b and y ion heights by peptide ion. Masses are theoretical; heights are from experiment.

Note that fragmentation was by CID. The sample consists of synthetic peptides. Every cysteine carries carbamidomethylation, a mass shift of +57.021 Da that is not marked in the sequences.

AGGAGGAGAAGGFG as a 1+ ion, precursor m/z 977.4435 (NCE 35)
314.146 = 2 b5
408.188 = 2 y5
442.204 = 4 b7
479.225 = 2 y6
499.226 = 4 b8
536.246 = 18 y7
570.263 = 14 b9
607.283 = 6 y8
641.300 = 30 b10
664.305 = 16 y9
698.322 = 12 b11
721.326 = 35 y10
755.343 = 22 b12
792.363 = 8 y11
849.385 = 24 y12
902.411 = 100 b13
906.406 = 3 y13

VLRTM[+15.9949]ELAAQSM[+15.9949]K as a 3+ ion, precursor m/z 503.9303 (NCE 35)
185.134 = 3 b3(2+)
213.160 = 3 b2
255.123 = 2 y4(2+)
290.642 = 9 y5(2+)
294.148 = 3 y2
309.176 = 2 b5(2+)
326.160 = 8 y6(2+)
369.261 = 3 b3
373.697 = 20 b6(2+)
381.180 = 23 y3
382.702 = 10 y7(2+)
430.239 = 81 b7(2+)
447.223 = 3 y8(2+)
465.758 = 66 b8(2+)
470.309 = 2 b4
509.239 = 8 y4
520.741 = 1 y9(2+)
565.305 = 19 b10(2+)
571.265 = 2 y10(2+)
580.276 = 73 y5
608.821 = 4 b11(2+)
617.344 = 7 b5
649.316 = 25 y11(2+)
651.313 = 100 y6
682.339 = 12 b12(2+)
705.858 = 6 y12(2+)
746.387 = 24 b6
764.397 = 7 y7
859.471 = 11 b7
893.440 = 2 y8
930.508 = 6 b8
1001.545 = 2 b9

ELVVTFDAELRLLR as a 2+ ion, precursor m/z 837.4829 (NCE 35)
243.134 = 5 b2
288.203 = 3 y2
342.202 = 13 b3
401.287 = 31 y3
435.780 = 85 y7(2+)
441.271 = 5 b4
542.318 = 5 b5
557.388 = 10 y4
566.827 = 5 y9(2+)
617.351 = 10 y10(2+)
637.343 = 3 b11(2+)
666.885 = 10 y11(2+)
670.472 = 33 y5
689.387 = 3 b6
693.885 = 5 b12(2+)
716.420 = 15 y12(2+)
750.427 = 5 b13(2+)
772.962 = 46 y13(2+)
799.515 = 8 y6
804.414 = 21 b7
870.552 = 100 y7
875.451 = 8 b8
985.579 = 10 y8
1117.578 = 5 b10
1132.647 = 5 y9
1233.695 = 10 y10
1273.679 = 38 b11
1332.763 = 5 y11
1386.763 = 8 b12
1499.847 = 33 b13

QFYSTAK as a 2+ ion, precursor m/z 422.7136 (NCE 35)
147.113 = 4 y1
218.150 = 13 y2
276.134 = 7 b2
285.150 = 13 y5(2+)
319.198 = 34 y3
406.230 = 100 y4
569.293 = 50 y5
716.361 = 2 y6

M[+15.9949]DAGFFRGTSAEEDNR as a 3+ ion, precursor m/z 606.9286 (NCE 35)
263.070 = 15 b2
289.162 = 19 y2
331.641 = 1 y5(2+)
334.107 = 15 b3
367.159 = 2 y6(2+)
391.128 = 3 b4
404.189 = 4 y3
410.675 = 2 y7(2+)
421.187 = 2 b7(2+)
461.199 = 1 y8(2+)
489.710 = 1 y9(2+)
500.221 = 4 b9(2+)
533.231 = 10 y4
538.197 = 7 b5
543.737 = 7 b10(2+)
567.760 = 7 y10(2+)
579.256 = 17 b11(2+)
641.295 = 29 y11(2+)
643.777 = 10 b12(2+)
662.274 = 13 y5
685.265 = 2 b6
708.298 = 4 b13(2+)
714.829 = 10 y12(2+)
733.311 = 7 y6
743.339 = 100 y13(2+)
765.812 = 17 b14(2+)
778.858 = 27 y14(2+)
820.343 = 9 y7
822.833 = 1 b15(2+)
836.372 = 17 y15(2+)
841.366 = 8 b7
978.412 = 2 y9
999.435 = 4 b9
1086.467 = 1 b10
1157.504 = 2 b11

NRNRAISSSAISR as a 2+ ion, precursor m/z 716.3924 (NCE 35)
385.194 = 2 b3
446.272 = 1 y4
524.299 = 1 y10(2+)
533.304 = 2 y5
541.295 = 1 b4
581.320 = 5 y11(2+)
629.337 = 16 b12(2+)
659.371 = 16 y12(2+)
707.368 = 100 y7
891.489 = 4 y9
1047.591 = 3 y10
1257.666 = 2 b12

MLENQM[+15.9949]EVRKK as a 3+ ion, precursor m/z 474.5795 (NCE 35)
245.132 = 13 b2
374.174 = 2 b3
431.309 = 3 y3
467.761 = 2 y7(2+)
524.782 = 18 y8(2+)
589.303 = 100 y9(2+)
638.313 = 4 b10(2+)
645.845 = 52 y10(2+)

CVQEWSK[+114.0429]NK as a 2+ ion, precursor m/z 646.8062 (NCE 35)
260.106 = 17 b2
261.156 = 20 y2
388.165 = 23 b3
388.706 = 11 y5(2+)
453.227 = 3 y6(2+)
503.294 = 28 y3
516.732 = 17 b7(2+)
517.208 = 32 b4
566.791 = 11 y8(2+)
573.753 = 9 b8(2+)
590.326 = 100 y4
703.287 = 22 b5
776.405 = 37 y5
790.319 = 12 b6
905.448 = 23 y6
1032.457 = 26 b7
1033.506 = 39 y7
1146.500 = 14 b8

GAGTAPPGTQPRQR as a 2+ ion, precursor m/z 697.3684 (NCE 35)
287.135 = 2 b4
303.178 = 5 y2
358.172 = 3 b5
421.733 = 3 y7(2+)
470.260 = 10 y8(2+)
518.786 = 100 y9(2+)
546.283 = 2 b12(2+)
552.278 = 1 b7
554.305 = 23 y10(2+)
556.331 = 13 y4
604.828 = 7 y11(2+)
609.299 = 1 b8
633.339 = 16 y12(2+)
668.858 = 3 y13(2+)
684.390 = 3 y5
710.347 = 1 b9
785.438 = 2 y6
838.405 = 3 b10
842.459 = 3 y7
939.512 = 13 y8
1036.565 = 26 y9
1091.559 = 9 b12
1107.602 = 1 y10
1219.618 = 13 b13

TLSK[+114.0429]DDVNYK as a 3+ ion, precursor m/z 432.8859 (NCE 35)
215.139 = 11 b2
310.176 = 1 y2
330.172 = 2 b5(2+)
387.685 = 1 b6(2+)
424.219 = 6 y3
494.241 = 1 b8(2+)
498.243 = 2 y7(2+)
523.287 = 3 y4
541.759 = 100 y8(2+)
598.301 = 3 y9(2+)
638.314 = 2 y5
753.341 = 2 y6

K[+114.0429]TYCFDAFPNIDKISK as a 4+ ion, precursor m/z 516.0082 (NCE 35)
254.132 = 1 b3(2+)
334.147 = 17 b4(2+)
344.193 = 7 b2
354.538 = 4 y9(3+)
378.217 = 2 y10(3+)
407.681 = 29 b5(2+)
409.243 = 7 y7(2+)
416.559 = 15 y11(3+)
457.769 = 60 y8(2+)
465.195 = 48 b6(2+)
465.582 = 73 y12(3+)
475.324 = 2 y4
500.713 = 27 b7(2+)
507.256 = 24 b3
531.303 = 35 y9(2+)
566.822 = 91 y10(2+)
572.268 = 1 b13(3+)
573.280 = 13 y14(3+)
574.247 = 17 b8(2+)
590.351 = 2 y5
606.963 = 3 y15(3+)
609.963 = 2 b14(3+)
622.774 = 2 b9(2+)
624.335 = 100 y11(2+)
638.973 = 1 b15(3+)
667.287 = 31 b4
679.795 = 10 b10(2+)
697.869 = 32 y12(2+)
703.435 = 2 y6
777.885 = 8 y13(2+)
814.355 = 5 b5
914.531 = 1 y8
929.382 = 2 b6

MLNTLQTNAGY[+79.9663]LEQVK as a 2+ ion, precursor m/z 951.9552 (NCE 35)
359.175 = 4 b3
374.240 = 5 y3
460.222 = 12 b4
503.282 = 13 y4
573.307 = 22 b5
601.776 = 2 y10(2+)
616.366 = 31 y5
665.806 = 7 y11(2+)
701.365 = 17 b6
722.348 = 4 y12(2+)
772.871 = 4 y13(2+)
802.413 = 12 b7
829.893 = 28 y14(2+)
859.396 = 20 y6
886.435 = 6 y15(2+)
916.456 = 89 b8
987.455 = 63 y8
1044.514 = 4 b10
1101.498 = 56 y9
1202.545 = 100 y10
1287.544 = 16 b11
1330.604 = 16 y11
1400.628 = 9 b12
1443.688 = 20 y12
1529.671 = 10 b13
1544.736 = 12 y13
1657.729 = 5 b14
1658.779 = 8 y14
1756.798 = 8 b15

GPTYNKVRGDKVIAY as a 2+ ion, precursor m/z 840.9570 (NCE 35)
544.778 = 4 b10(2+)
593.366 = 7 y5
608.825 = 7 b11(2+)
631.864 = 1 y11(2+)
658.359 = 25 b12(2+)
661.330 = 1 b6
713.396 = 2 y12(2+)
714.902 = 62 b13(2+)
750.420 = 100 b14(2+)
760.399 = 3 b7
763.920 = 2 y13(2+)
765.414 = 2 y7
916.500 = 5 b8
921.515 = 4 y8
1020.584 = 4 y9
1088.548 = 18 b10
1148.679 = 3 y10
1216.643 = 5 b11
1262.722 = 2 y11
1315.712 = 4 b12